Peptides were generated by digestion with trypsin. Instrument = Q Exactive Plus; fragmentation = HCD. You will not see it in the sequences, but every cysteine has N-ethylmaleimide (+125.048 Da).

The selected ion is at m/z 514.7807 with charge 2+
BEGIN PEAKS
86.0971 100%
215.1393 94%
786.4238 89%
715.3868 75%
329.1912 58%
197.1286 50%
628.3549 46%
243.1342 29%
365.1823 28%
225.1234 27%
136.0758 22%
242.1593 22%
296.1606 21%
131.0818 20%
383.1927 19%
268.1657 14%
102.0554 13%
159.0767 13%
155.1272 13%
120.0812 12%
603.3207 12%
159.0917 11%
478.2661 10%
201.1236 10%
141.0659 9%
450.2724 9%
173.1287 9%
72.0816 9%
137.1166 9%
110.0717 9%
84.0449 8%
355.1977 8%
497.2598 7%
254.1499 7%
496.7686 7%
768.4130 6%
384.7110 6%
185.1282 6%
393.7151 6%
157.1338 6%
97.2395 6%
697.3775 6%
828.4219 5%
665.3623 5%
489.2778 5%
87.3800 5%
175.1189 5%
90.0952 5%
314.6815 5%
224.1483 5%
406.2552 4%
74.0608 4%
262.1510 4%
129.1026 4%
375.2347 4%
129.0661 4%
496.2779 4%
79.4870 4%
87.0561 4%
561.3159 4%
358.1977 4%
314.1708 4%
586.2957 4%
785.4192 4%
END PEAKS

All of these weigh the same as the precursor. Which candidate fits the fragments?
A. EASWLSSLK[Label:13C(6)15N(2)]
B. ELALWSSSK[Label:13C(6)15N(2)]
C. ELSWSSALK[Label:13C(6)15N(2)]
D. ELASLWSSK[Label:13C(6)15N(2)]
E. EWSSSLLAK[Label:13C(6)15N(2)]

The peptide is ELASLWSSK[Label:13C(6)15N(2)] (D).

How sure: confident, 99%
Matched peaks: L/I immonium at 86.0971, a2+ at 215.1393, y7+ at 786.4238, y6+ at 715.3868, y3+ at 329.1912, y5+ at 628.3549, b2+ at 243.1342, b2-H2O+ at 225.1234, y2+ at 242.1593, b3-H2O+ at 296.1606, int. AS-CO at 131.0818, b4-H2O+ at 383.1927, a1+ at 102.0554, int. AS at 159.0767, y1+ at 155.1272, W immonium at 159.0917, int. SL at 201.1236, int. AS-H2O at 141.0659, int. SL-CO at 173.1287, y1-H2O+ at 137.1166, E-H2O immonium at 84.0449, y4-H2O+ at 497.2598, y7-H2O+ at 768.4130, y7-H2O++ at 384.7110, int. LA at 185.1282, y7++ at 393.7151, int. LA-CO at 157.1338, y6-H2O+ at 697.3775, y5++ at 314.6815, y2-H2O+ at 224.1483, b5-H2O+ at 496.2779, y6++ at 358.1977, b3+ at 314.1708